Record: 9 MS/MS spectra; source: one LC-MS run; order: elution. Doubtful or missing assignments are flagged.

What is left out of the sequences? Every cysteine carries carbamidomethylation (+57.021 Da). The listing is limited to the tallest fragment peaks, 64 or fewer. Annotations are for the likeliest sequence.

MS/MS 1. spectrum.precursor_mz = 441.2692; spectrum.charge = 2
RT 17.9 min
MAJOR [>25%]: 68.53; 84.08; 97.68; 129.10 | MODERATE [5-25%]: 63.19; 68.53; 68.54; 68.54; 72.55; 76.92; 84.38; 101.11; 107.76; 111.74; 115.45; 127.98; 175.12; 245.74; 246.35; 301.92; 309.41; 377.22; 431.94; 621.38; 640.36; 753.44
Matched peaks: no assignments
Best hit: unknown

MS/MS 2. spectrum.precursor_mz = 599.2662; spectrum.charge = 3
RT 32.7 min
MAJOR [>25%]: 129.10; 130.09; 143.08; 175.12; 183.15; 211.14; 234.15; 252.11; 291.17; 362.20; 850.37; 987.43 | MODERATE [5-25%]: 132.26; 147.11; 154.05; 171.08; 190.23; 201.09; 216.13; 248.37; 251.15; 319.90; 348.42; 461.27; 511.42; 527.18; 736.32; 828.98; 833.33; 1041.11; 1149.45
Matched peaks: no assignments
Best hit: unidentified

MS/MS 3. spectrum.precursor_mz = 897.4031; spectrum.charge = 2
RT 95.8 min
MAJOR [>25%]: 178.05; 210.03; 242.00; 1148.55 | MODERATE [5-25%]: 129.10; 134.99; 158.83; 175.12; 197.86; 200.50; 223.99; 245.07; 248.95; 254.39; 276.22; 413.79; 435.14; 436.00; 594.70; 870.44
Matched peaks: y1 (175.12); y9 (1148.55)
Best hit: MQEEQEMMISPRER
Estimated probability: 60%

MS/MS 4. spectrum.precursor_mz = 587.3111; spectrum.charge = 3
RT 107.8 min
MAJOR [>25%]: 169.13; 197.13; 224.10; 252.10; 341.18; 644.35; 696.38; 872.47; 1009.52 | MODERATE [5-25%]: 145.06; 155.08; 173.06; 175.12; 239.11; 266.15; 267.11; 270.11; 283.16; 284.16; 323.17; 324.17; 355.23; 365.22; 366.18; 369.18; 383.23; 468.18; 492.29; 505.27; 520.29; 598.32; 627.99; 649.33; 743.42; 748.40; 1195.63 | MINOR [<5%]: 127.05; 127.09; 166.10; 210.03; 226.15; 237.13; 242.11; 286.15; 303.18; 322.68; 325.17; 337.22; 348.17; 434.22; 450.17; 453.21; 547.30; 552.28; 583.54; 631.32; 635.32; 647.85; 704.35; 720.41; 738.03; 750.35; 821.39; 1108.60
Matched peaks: no assignments
Best hit: no confident match

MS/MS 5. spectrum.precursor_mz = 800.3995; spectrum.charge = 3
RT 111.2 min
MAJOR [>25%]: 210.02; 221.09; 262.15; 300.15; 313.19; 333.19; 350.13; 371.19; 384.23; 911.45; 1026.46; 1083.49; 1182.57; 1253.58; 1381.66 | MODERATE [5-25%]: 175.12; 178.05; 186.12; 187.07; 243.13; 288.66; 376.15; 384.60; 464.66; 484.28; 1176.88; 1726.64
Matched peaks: no assignments
Best hit: not identified
Part of the spectrum fits: YGELADALAIQAVGDGQQQHASR/3 at m/z 800.07, with y1 (175.12); b2 (221.09); y2 (262.15); y3 (333.19); b3 (350.13); y8 (911.45); y9 (1026.46); y10 (1083.49); y11 (1182.57); y13 (1381.66)

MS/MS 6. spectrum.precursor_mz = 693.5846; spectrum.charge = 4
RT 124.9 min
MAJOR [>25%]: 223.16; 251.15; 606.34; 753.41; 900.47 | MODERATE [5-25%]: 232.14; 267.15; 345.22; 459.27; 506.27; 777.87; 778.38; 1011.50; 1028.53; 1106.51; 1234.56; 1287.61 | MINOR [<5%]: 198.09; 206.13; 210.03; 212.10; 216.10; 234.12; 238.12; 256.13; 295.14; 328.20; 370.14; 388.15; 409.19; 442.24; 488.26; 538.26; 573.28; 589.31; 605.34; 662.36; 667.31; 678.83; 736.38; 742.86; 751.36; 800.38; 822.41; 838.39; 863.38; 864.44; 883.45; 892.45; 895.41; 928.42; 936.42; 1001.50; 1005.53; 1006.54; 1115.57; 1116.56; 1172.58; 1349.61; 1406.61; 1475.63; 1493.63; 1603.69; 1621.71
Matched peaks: y2 (232.14); y3 (345.22); y4 (459.27); y5 (606.34); y6 (753.41); y7 (900.47); y8 (1028.53); y9 (1115.57); y10 (1172.58); b2 (251.15); b5 (506.27); b6 (605.34); b7 (662.36); b9 (864.44); b10 (1001.50); b12++ (573.28); b14++ (678.83); b15++ (742.86); y3-NH3 (328.20); y4-NH3 (442.24); y5-NH3 (589.31); y6-NH3 (736.38); y7-NH3 (883.45); y8-NH3 (1011.50); b5-H2O (488.26); b18-NH3++ (863.38); a2 (223.16); internal SQ-H2O (198.09); internal PN (212.10); internal SQ (216.10); internal PGT-H2O (238.12); internal PGT (256.13); internal FF-CO (267.15); internal FF (295.14); internal FFN (409.19)
Best hit: HLPGTVGMAHSGPNQNGSQFFFNLGR with an M+1 precursor
Estimated probability: 90%
Chemical formula: C122H180N38O35S | Cleavages seen: 18 of 25

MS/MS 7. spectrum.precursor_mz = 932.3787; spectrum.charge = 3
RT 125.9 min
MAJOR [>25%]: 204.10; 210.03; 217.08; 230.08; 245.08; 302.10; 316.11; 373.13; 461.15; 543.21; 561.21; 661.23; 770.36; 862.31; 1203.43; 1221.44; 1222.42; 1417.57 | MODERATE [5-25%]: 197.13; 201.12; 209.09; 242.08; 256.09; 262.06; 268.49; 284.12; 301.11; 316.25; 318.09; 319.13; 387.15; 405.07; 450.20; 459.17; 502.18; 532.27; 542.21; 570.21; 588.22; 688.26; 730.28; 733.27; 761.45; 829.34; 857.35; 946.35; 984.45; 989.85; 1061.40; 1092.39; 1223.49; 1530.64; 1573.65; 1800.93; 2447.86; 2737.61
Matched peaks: no assignments
Best hit: unidentified

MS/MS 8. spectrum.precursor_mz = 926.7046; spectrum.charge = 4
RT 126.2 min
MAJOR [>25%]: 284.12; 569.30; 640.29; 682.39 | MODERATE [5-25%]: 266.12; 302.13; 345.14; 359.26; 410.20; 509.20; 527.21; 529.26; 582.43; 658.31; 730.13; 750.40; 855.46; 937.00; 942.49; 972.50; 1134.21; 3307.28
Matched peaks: no assignments
Best hit: unidentified

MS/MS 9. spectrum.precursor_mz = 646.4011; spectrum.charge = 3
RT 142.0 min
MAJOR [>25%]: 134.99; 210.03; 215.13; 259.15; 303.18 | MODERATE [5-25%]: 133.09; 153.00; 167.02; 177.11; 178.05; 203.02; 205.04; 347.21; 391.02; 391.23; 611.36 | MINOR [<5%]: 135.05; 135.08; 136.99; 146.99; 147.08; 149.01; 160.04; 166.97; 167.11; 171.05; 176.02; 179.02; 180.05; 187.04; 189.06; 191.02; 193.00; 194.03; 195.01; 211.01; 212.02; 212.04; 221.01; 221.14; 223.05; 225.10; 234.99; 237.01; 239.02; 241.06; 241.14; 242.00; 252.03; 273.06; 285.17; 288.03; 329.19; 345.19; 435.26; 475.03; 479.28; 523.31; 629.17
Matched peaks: no assignments
Best hit: not identified

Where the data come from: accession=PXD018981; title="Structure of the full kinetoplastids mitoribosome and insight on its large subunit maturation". Species in the dataset: Leishmania tarentolae and Trypanosoma cruzi cruzi. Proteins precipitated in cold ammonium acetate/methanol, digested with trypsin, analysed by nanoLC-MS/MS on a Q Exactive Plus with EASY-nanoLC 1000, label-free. Cleaved with trypsin. Fragmentation = HCD.